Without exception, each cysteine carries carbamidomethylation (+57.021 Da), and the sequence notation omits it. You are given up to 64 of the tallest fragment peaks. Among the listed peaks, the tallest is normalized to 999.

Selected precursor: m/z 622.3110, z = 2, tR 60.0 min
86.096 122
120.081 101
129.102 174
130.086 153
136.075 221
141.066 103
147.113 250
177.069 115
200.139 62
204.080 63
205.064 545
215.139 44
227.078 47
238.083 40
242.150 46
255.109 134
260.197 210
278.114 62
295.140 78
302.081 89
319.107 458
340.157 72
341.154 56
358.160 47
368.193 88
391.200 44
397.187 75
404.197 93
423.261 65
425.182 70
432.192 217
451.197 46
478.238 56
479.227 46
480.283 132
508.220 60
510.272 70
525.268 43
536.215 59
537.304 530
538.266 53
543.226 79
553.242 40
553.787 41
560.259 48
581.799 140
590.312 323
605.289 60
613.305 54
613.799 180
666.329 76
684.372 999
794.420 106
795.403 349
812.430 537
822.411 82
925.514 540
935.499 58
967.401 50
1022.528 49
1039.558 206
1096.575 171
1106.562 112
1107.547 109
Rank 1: M(ox)GNLQFGGYIK
Confidence in the match: very high
Modified residues: oxidation on M1 | Molecular formula: C56H86N14O16S | Protein match: Protein DETOXIFICATION (KIW84_020029, A0A9D4Y6A6) | Precursor neutral mass: 1242.607 Da
Fragment matches:
m/z 147.11: y1 +K
m/z 260.20: y2 +I
m/z 423.26: y3 +Y
m/z 480.28: y4 +G
m/z 537.30: y5 +G
m/z 684.37: y6 +F
m/z 812.43: y7 +Q
m/z 925.51: y8 +L
m/z 1039.56: y9 +N
m/z 1096.58: y10 +G
m/z 205.06: b2 +M(ox)G
m/z 319.11: b3 +N
m/z 432.19: b4 +L
m/z 129.10: y1-H2O
m/z 130.09: y1-NH3
m/z 795.40: y7-NH3
m/z 1022.53: y9-NH3
m/z 141.07: b2-CH4SO
m/z 255.11: b3-CH4SO
m/z 302.08: b3-NH3
m/z 368.19: b4-CH4SO
m/z 543.23: b5-NH3
m/z 967.40: b9-NH3
m/z 177.07: a2
m/z 404.20: a4
m/z 590.31: parent-CH4SO^2
m/z 613.31: parent-H2O^2
m/z 613.80: parent-NH3^2
m/z 242.15: internal LQ
m/z 278.11: internal GGY
m/z 391.20: internal GGYI
m/z 425.18: internal FGGY
m/z 86.10: immonium L/I
m/z 120.08: immonium F
m/z 136.08: immonium Y

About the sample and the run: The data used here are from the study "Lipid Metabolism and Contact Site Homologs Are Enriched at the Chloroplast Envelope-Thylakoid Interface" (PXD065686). The sample derives from Lathyrus oleraceus. Conditions of this sample: material: chloroplast membrane fraction; extract: sucrose gradient membrane fraction, in-gel tryptic digest. The digestion used trypsin. The instrument used was Orbitrap Eclipse.